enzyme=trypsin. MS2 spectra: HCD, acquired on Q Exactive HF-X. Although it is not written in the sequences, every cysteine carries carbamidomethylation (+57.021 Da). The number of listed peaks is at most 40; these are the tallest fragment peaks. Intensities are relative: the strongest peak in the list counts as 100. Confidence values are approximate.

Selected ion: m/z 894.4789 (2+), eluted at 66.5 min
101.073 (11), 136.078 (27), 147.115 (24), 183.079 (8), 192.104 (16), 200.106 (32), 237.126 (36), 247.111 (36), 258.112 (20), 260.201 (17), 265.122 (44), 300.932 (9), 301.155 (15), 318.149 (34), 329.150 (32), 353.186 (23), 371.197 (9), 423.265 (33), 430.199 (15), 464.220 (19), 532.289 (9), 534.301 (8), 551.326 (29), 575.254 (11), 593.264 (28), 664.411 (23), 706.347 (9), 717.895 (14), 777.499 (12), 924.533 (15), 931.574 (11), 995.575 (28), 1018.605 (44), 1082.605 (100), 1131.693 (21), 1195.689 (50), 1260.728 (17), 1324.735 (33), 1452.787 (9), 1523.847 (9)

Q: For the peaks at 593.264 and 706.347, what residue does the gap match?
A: The peaks are 113.083 apart, matching leucine or isoleucine (L/I) with residue mass 113.084.

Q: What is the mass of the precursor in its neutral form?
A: 1786.943 Da. Working: subtract the proton mass 1.00728 from the m/z, then multiply by 2.

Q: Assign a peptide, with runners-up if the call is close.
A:
1. YTAQEISAM[+15.9949]ILQYLK [99%]

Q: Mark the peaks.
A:
147.115 y1+
260.201 y2+
423.265 y3+
551.326 y4+
664.411 y5+
777.499 y6+
924.533 y7+
995.575 y8+
1082.605 y9+
1195.689 y10+
1324.735 y11+
1452.787 y12+
265.122 b2+
464.220 b4+
593.264 b5+
706.347 b6+
534.301 y4-NH3+
931.574 y8-CH4SO+
1018.605 y9-CH4SO+
1131.693 y10-CH4SO+
1260.728 y11-CH4SO+
717.895 y12-H2O++
247.111 b2-H2O+
318.149 b3-H2O+
575.254 b5-H2O+
237.126 a2+
200.106 int. AQ
258.112 int. QE
301.155 int. TAQ
329.150 int. AQE
353.186 int. QEI-H2O
371.197 int. QEI
430.199 int. TAQE
101.073 Imm-Q
136.078 Imm-Y

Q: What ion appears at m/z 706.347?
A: The peak at m/z 706.347 is b6+: the first 6 residues (YTAQEI), charge 1+.